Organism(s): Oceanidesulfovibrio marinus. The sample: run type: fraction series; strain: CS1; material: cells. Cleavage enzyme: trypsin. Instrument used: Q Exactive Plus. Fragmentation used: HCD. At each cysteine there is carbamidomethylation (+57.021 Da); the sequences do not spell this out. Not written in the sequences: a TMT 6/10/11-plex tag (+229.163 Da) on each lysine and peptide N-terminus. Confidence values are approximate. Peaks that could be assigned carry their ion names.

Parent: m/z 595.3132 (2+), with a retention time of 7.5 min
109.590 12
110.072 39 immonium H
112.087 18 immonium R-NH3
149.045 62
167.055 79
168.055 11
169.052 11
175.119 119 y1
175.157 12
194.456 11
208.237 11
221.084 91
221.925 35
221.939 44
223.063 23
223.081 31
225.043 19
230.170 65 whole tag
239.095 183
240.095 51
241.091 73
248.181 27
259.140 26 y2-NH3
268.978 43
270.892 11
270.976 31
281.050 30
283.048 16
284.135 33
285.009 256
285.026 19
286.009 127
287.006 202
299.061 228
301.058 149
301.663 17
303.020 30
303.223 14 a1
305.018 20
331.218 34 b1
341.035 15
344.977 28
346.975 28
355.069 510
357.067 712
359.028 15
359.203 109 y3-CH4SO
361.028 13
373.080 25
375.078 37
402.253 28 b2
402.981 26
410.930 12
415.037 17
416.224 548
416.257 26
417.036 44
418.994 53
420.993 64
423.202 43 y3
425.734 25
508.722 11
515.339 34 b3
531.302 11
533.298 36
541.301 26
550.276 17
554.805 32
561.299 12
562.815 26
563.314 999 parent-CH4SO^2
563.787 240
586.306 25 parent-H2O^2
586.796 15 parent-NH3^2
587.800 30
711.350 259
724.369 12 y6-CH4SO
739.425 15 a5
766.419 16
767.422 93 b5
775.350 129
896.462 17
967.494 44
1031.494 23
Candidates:
  TALHDM[Oxidation]TR (prob. 90%)
Modified residues: oxidation on M6; Molecular formula: C46[13C]4H85N14[15N]O16S; Calculated mass: 1188.6124 Da; Mass error: -0.5 ppm; Explained intensity: 25%; Backbone bonds with an ion: 5 of 7; Precursor neutral mass: 1188.612 Da